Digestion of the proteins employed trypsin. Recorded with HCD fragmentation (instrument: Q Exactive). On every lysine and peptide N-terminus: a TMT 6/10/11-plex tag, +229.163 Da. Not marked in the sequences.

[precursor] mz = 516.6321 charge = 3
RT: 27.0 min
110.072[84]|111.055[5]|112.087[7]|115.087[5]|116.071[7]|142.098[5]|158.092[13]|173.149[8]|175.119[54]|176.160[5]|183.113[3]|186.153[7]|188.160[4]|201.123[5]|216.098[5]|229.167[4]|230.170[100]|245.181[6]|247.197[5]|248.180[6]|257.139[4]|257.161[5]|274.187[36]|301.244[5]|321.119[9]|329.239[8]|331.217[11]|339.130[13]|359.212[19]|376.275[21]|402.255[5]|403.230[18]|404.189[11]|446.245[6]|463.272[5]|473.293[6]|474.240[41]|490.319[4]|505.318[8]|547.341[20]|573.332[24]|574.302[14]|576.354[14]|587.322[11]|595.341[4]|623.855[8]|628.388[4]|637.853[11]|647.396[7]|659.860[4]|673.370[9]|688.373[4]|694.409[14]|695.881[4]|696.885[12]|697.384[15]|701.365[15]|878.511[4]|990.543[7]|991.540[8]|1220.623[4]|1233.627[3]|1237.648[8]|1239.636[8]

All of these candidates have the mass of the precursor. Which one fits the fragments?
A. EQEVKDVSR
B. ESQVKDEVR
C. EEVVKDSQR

It's B: ESQVKDEVR.

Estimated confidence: firm
Matched peaks:
- 112.087: R-NH3 immonium
- 158.092: y1-NH3
- 175.119: y1
- 230.170: cleaved tag
- 257.161: y2-NH3
- 274.187: y2
- 331.217: a1
- 359.212: b1
- 403.230: y3
- 446.245: b2
- 573.332: b6²⁺
- 574.302: b3
- 595.341: y8²⁺
- 637.853: b7²⁺
- 673.370: b4